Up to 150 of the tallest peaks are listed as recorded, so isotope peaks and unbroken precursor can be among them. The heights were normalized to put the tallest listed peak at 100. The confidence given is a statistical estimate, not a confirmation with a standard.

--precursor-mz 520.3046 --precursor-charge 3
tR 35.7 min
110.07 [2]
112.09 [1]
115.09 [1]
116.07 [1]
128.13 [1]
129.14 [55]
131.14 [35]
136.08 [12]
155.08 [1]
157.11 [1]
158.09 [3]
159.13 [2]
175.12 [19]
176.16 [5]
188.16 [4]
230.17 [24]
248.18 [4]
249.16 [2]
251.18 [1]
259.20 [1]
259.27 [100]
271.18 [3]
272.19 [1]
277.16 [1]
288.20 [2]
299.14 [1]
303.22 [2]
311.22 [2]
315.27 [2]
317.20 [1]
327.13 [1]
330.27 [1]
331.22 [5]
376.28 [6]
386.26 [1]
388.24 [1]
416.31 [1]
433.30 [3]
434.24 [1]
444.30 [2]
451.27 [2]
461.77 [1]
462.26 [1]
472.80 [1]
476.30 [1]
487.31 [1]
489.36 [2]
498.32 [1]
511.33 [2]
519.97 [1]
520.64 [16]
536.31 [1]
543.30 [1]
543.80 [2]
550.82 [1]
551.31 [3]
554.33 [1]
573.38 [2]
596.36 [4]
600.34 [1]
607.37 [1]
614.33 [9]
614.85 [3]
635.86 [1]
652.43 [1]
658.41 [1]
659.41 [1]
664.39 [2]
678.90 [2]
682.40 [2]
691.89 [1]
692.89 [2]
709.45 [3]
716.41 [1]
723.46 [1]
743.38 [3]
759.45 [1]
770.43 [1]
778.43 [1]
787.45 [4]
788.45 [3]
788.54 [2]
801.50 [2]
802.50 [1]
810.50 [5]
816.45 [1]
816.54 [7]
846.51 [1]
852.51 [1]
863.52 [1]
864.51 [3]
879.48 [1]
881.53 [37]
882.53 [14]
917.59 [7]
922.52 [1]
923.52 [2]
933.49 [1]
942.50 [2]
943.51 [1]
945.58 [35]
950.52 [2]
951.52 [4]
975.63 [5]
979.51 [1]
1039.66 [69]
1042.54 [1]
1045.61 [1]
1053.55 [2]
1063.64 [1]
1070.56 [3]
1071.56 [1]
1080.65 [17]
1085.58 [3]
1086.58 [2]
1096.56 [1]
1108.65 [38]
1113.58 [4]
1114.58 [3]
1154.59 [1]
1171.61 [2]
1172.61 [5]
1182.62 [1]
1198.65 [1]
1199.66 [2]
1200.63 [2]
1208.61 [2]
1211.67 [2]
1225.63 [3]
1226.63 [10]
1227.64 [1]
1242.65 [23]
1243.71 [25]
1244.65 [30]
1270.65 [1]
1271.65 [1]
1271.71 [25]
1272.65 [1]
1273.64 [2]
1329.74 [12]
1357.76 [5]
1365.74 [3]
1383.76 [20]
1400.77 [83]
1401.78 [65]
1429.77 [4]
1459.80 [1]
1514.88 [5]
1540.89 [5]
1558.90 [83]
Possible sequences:
1) (tmt)-TQK(tmt)EYYLR [secure, 99%]
Calculated monoisotopic mass: 1557.8921 Da
Precursor error: -0.1 ppm
Share of listed intensity explained: 39%
Backbone bonds with an ion: 7 of 7
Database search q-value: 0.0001
Organism: Bacillus subtilis
Peak identities: Imm-R-NH3 at 112.09, reporter at 128.13, reporter at 129.14, reporter at 131.14, Imm-Y at 136.08, y1-H2O at 157.11, y1-NH3 at 158.09, y1 at 175.12, tag ion at 230.17, y2-NH3 at 271.18, y2 at 288.20, a1 at 303.22, b1 at 331.22, y3-NH3 at 434.24, y3 at 451.27, y6 2+ at 550.82, y4 at 614.33, y7 2+ at 614.85, y5 at 743.38, internal QK(tmt)EY at 778.43, a3 at 788.54, b3 at 816.54, a4 at 917.59, b4 at 945.58, a5 at 1080.65, b5 at 1108.65, y7-NH3 at 1211.67, a6 at 1243.71, b6 at 1271.71, prec at 1558.90

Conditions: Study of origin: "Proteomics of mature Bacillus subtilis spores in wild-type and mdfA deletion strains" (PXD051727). The sample was sourced from Bacillus subtilis PY79. Recorded for this sample: strain: PY79; material: mature spores; extract: high pH reversed-phase peptide fraction; fraction: 5. Protease: trypsin. Note that the instrument was Orbitrap Fusion.